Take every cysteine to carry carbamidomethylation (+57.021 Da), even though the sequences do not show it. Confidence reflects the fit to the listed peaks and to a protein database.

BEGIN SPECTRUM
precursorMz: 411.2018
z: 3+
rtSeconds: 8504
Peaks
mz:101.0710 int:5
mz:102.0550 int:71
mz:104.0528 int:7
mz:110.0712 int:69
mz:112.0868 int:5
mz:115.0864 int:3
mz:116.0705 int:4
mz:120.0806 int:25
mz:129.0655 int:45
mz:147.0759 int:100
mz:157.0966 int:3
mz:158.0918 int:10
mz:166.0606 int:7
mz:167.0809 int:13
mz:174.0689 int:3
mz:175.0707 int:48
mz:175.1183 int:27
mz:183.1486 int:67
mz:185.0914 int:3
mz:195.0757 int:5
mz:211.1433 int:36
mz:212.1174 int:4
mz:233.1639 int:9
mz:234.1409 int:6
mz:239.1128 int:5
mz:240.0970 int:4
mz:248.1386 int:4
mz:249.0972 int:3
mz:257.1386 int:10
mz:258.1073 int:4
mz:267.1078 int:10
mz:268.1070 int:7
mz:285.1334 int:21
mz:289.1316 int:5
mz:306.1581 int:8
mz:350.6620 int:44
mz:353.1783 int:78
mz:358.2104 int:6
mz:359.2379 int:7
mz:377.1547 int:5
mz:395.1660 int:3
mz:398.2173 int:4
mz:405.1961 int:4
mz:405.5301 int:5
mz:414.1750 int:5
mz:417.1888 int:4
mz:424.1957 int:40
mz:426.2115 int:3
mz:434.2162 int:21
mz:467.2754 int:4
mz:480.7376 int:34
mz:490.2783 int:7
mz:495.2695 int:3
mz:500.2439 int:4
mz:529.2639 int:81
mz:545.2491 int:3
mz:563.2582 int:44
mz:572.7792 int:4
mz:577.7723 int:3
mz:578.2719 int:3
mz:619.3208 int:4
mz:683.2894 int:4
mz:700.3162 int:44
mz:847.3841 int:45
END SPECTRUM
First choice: SSPLFHEQMR, probability 0.99
Molecular formula: C53H82N16O16S; Precursor error: +1.6 ppm; Explained intensity: 89%; Backbone bonds with an ion: 9 of 9; Observed mass: 1230.584 Da; Stretches of unproven order: none
Fragment assignments: [(175.1183, "y1"), (306.1581, "y2"), (434.2162, "y3"), (563.2582, "y4"), (700.3162, "y5"), (350.6620, "y5(2+)"), (847.3841, "y6"), (424.1957, "y6(2+)"), (480.7376, "y7(2+)"), (529.2639, "y8(2+)"), (353.1783, "y8(3+)"), (572.7792, "y9(2+)"), (175.0707, "b2"), (158.0918, "y1-NH3"), (289.1316, "y2-NH3"), (417.1888, "y3-NH3"), (545.2491, "y4-H2O"), (683.2894, "y5-NH3"), (147.0759, "a2"), (405.1961, "p-H2O(3+)"), (157.0966, "int SP-CO"), (167.0809, "int SP-H2O"), (183.1486, "int PL-CO"), (185.0914, "int SP"), (211.1433, "int PL"), (239.1128, "int HE-CO"), (240.0970, "int EQ-H2O"), (249.0972, "int HE-H2O"), (257.1386, "int FH-CO"), (258.1073, "int EQ"), (267.1078, "int HE"), (285.1334, "int FH"), (358.2104, "int PLF"), (377.1547, "int HEQ-H2O"), (395.1660, "int HEQ"), (398.2173, "int LFH"), (414.1750, "int FHE"), (495.2695, "int PLFH"), (101.0710, "Imm-Q"), (102.0550, "Imm-E"), (104.0528, "Imm-M"), (110.0712, "Imm-H"), (112.0868, "Imm-R-NH3"), (120.0806, "Imm-F"), (405.5301, "p-H2O(3+) iso1")]
Likely also present: KNQELEMALR [z=3] - y3 359.2379, y4 490.2783, b4 500.2439, y5 619.3208

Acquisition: Sample: Brugia malayi. Recorded for this sample: material: whole worms; time: adult male; treatment: PNGase F deglycosylation in 18O water; extract: total tryptic peptides (no enrichment). Digestion protease: trypsin. Instrument used: Q Exactive.